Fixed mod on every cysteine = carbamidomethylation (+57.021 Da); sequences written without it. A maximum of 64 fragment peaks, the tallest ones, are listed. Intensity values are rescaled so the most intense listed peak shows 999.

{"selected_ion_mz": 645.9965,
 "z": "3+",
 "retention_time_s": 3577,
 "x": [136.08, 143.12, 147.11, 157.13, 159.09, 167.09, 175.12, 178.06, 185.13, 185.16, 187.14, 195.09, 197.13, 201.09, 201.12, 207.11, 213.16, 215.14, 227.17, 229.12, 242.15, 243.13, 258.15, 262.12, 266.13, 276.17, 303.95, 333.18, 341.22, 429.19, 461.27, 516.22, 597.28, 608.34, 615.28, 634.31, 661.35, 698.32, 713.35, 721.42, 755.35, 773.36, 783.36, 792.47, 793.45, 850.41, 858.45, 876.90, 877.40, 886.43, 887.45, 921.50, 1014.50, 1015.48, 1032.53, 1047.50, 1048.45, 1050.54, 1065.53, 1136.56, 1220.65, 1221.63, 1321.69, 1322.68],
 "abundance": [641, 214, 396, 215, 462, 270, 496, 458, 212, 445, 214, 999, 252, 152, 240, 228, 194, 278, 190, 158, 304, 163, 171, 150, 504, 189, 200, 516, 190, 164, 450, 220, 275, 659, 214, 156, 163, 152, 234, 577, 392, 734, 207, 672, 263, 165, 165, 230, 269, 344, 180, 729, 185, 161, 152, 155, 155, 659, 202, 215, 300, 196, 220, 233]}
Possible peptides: {"GHAYSVTGLEEALFKGEK": "99%"}
PTMs: none | Precursor error: -3.2 ppm | Matched intensity: 63% | Bonds covered: 15 of 17 | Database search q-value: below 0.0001 | Protein match: Calpain-3 (Capn3, Q64691) | Location: 333-350 | Taxon: Mus musculus | Order taken from the database: G1-H2, G16-E17
Ion assignments: 195.09: b(2), 773.36: b(8), 921.50: y(8), 792.47: y(7), 608.34: y(5), 1050.54: y(9), 136.08: imm(Y), 721.42: y(6), 333.18: y(3), 266.13: b(3), 461.27: y(4), 147.11: y(1), 755.35: b(8)-18, 886.43: b(9), 1220.65: y(11), 215.14: int. LE-28, 597.28: b(6)-18, 167.09: y(3)^2, 201.12: int. VT, 1321.69: y(12), 516.22: b(5), 157.13: int. AL-28, 615.28: b(6), 185.13: int. AL, 276.17: int. FK, 258.15: y(2)-18, 858.45: a(9), 429.19: b(4), 243.13: int. LE, 661.35: y(12)^2, 1015.48: b(10), 201.09: int. EA, 1032.53: y(9)-18, 698.32: b(7)-18

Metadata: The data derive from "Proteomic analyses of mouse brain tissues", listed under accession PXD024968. In terms of species, the sample is from Mus musculus. Cleavage enzyme: trypsin. The spectra come from Q Exactive HF, and fragmentation was by HCD.